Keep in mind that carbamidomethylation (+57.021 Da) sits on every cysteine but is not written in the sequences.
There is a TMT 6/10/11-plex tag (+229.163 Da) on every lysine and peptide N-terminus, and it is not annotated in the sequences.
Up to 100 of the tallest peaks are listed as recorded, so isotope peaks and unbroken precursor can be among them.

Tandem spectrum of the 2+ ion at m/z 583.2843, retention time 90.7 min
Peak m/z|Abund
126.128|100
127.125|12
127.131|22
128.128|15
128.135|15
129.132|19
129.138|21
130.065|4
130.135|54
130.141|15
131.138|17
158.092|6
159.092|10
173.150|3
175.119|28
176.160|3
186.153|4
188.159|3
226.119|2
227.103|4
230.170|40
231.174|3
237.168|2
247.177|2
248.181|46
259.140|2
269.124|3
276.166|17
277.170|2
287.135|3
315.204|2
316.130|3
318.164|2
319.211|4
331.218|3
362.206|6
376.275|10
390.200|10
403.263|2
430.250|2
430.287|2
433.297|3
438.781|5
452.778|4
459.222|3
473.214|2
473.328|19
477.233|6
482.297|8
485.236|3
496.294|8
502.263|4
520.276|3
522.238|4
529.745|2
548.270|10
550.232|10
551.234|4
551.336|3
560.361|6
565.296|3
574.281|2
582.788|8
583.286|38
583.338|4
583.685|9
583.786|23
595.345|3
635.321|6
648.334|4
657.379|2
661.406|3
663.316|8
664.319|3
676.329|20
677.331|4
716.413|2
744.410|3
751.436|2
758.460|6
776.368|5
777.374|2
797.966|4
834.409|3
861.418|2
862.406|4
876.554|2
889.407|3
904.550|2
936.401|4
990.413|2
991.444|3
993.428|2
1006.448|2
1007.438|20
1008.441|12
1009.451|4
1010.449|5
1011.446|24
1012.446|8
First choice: CSAQWER (prob. 98%)
Precursor error: -0.7 ppm; Share of listed intensity explained: 59%; Backbone bonds with an ion: 6 of 6; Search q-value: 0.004; Precursor neutral mass: 1164.554 Da; Cleavage: one end was not made by the enzyme
Marked peaks: y1 (175.12); y6 (776.37); b1 (390.20); b2 (477.23); b3 (548.27); b4 (676.33); b5 (862.41); b6 (991.44); y1-NH3 (158.09); y2-NH3 (287.14); y3-NH3 (473.21); b2-H2O (459.22); a1 (362.21); a3 (520.28); a4 (648.33); a5 (834.41); parent-H2O^2 (574.28); parent^2 (583.29); imm W (159.09); intact tag (230.17); tag reporter (126.13); tag reporter (127.13); tag reporter (127.13); tag reporter (128.13); tag reporter (128.14); tag reporter (129.13); tag reporter (129.14); tag reporter (130.14); tag reporter (130.14); tag reporter (131.14); intact tag M+1 (231.17); parent^2 M+1 (583.79); b4 M+1 (677.33); y6 M+1 (777.37)

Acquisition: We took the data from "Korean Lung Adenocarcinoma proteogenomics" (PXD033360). Biological source: Homo sapiens. The sample: material: lung tissue; clinical group: never-smoker lung adenocarcinoma without EGFR or ALK alteration; extract: tryptic peptides, high-pH reversed-phase fraction, global proteome; fraction: 1. The peptides result from digestion with trypsin. Fragment spectra were generated by HCD and measured on Q Exactive.